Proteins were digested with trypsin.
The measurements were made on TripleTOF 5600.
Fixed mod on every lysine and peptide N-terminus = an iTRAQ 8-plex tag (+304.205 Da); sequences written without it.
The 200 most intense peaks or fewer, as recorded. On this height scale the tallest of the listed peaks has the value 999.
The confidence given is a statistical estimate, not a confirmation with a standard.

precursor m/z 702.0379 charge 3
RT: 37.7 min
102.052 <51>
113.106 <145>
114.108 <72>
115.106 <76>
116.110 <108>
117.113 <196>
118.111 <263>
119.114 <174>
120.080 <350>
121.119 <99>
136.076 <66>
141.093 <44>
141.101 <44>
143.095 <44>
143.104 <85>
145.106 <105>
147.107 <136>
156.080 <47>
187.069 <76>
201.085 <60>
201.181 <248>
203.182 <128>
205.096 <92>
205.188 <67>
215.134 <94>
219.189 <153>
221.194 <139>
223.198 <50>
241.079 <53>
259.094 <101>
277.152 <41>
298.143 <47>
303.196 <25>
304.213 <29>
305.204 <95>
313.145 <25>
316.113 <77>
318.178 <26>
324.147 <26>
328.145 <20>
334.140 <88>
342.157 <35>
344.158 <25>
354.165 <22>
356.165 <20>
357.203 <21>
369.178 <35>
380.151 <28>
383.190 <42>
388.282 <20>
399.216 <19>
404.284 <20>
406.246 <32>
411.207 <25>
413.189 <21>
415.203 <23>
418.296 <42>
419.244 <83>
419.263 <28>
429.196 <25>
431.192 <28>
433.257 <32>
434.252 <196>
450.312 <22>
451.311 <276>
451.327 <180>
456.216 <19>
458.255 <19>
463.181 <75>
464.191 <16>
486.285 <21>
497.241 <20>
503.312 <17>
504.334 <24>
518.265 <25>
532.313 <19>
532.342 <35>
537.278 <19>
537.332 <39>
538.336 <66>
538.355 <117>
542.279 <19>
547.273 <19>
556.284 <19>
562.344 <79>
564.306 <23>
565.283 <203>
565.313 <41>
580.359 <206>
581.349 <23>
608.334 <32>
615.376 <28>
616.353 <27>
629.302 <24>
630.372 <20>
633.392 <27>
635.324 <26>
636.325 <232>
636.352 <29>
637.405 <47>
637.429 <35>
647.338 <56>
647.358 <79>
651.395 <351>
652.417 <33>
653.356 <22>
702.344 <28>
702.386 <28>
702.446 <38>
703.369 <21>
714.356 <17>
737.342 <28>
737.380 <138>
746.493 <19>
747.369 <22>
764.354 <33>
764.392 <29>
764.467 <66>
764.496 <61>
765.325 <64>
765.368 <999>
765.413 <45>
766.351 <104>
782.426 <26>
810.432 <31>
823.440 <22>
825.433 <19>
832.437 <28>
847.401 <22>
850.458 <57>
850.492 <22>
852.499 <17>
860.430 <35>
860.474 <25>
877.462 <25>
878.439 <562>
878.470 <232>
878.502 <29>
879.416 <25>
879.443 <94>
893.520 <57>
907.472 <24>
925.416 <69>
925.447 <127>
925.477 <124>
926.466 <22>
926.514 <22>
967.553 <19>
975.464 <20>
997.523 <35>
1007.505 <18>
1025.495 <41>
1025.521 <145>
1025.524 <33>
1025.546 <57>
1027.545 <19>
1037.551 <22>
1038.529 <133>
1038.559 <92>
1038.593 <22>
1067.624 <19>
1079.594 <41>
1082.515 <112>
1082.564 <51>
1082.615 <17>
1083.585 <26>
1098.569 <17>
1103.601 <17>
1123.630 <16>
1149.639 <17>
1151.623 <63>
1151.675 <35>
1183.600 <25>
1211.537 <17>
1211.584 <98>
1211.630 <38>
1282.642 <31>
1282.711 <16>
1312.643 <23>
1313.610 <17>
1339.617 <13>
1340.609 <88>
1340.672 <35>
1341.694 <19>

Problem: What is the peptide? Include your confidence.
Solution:
- EMAEIFGEEIAEK | 99%

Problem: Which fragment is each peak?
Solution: [(451.311, "y1"), (580.359, "y2"), (651.395, "y3"), (764.496, "y4"), (893.520, "y5"), (1079.594, "y7"), (434.252, "b1"), (565.283, "b2"), (636.325, "b3"), (765.368, "b4"), (878.470, "b5"), (1025.524, "b6"), (1082.564, "b7"), (1211.584, "b8"), (1340.609, "b9"), (562.344, "y2-H2O"), (633.392, "y3-H2O"), (547.273, "b2-H2O"), (747.369, "b4-H2O"), (860.430, "b5-H2O"), (1007.505, "b6-H2O"), (608.334, "a3"), (737.380, "a4"), (850.458, "a5"), (997.523, "a6"), (316.113, "internal-GEE"), (318.178, "internal-IFG"), (334.140, "internal-FGE"), (429.196, "internal-GEEI"), (463.181, "internal-FGEE"), (113.106, "reporter ion"), (114.108, "reporter ion"), (115.106, "reporter ion"), (116.110, "reporter ion"), (117.113, "reporter ion"), (118.111, "reporter ion"), (119.114, "reporter ion"), (121.119, "reporter ion")]

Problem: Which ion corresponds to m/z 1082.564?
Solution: The ion b7 accounts for m/z 1082.564: the first 7 residues (EMAEIFG), charge 1+.

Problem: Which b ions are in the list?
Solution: b1, b2, b3, b4, b5, b6, b7, b8 and b9.

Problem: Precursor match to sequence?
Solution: The error is -4.8 ppm relative to the theoretical m/z of 702.0413.